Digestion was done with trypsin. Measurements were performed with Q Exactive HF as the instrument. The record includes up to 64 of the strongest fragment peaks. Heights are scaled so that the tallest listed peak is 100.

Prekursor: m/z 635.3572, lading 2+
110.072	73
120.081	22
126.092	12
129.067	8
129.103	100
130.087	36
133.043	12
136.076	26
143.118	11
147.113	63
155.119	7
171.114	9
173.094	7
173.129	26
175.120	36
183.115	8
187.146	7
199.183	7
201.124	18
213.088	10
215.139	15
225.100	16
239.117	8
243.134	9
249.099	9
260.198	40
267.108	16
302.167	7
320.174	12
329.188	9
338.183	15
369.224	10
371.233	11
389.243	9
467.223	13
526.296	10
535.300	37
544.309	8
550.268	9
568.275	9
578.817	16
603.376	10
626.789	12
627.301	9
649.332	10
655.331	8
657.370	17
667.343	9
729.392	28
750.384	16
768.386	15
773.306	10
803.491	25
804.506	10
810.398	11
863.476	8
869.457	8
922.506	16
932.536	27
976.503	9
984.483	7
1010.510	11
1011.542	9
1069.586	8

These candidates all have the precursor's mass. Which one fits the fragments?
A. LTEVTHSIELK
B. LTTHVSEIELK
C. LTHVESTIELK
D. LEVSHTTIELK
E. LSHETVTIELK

Answer: E, LSHETVTIELK.

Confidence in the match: almost certain, 99%
Peak labels: 110.07 = immonium H, 129.10 = y1-H2O, 130.09 = y1-NH3, 147.11 = y1, 173.13 = a2, 183.12 = b2-H2O, 187.15 = internal TI-CO, 201.12 = b2, 215.14 = internal TI, 225.10 = internal SH, 239.12 = internal HE-CO, 243.13 = internal IE, 249.10 = internal HE-H2O, 260.20 = y2, 267.11 = internal HE, 320.17 = b3-H2O, 338.18 = b3, 371.23 = y3-H2O, 389.24 = y3, 467.22 = b4, 526.30 = y9-H2O^2+, 535.30 = y9^2+, 550.27 = b5-H2O, 568.28 = b5, 578.82 = y10^2+, 603.38 = y5, 649.33 = b6-H2O, 667.34 = b6, 750.38 = b7-H2O, 768.39 = b7, 803.49 = y7, 932.54 = y8, 1010.51 = b9, 1069.59 = y9